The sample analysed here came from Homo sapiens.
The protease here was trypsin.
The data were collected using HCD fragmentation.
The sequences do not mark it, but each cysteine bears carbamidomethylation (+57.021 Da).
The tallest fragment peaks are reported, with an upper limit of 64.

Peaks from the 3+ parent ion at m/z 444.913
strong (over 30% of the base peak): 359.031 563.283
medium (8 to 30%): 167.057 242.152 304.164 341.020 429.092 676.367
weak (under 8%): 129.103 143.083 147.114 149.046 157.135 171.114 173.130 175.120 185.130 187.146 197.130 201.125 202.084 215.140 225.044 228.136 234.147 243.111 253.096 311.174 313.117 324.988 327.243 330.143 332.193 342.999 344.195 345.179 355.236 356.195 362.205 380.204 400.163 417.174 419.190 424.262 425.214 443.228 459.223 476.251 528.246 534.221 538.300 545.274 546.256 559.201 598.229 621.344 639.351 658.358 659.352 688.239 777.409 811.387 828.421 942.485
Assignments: 563.283 [y5] | 676.367 [y6] | 242.152 [b3] | 476.251 [y4] | 171.114 [b2] | 234.147 [y2] | 345.179 [y3-NH3] | 355.236 [b4] | 327.243 [a4] | 129.103 [y1-H2O] | 546.256 [y5-NH3] | 362.205 [y3] | 356.195 [GAIN internal] | 344.195 [y3-H2O] | 658.358 [y6-H2O] | 777.409 [y7] | 330.143 [SNQ internal] | 459.223 [y4-NH3] | 443.228 [LSNQ internal] | 639.351 [b7-H2O] | 538.300 [b6-H2O] | 545.274 [y5-H2O] | 417.174 [SNQS internal] | 147.114 [y1] | 380.204 [y7-H2O++]
Possible peptides:
1. LGAINSTLSNQSK (99%)
Modifications: none | Calculated monoisotopic mass: 1331.7045 Da | Neutral mass: 1331.717 Da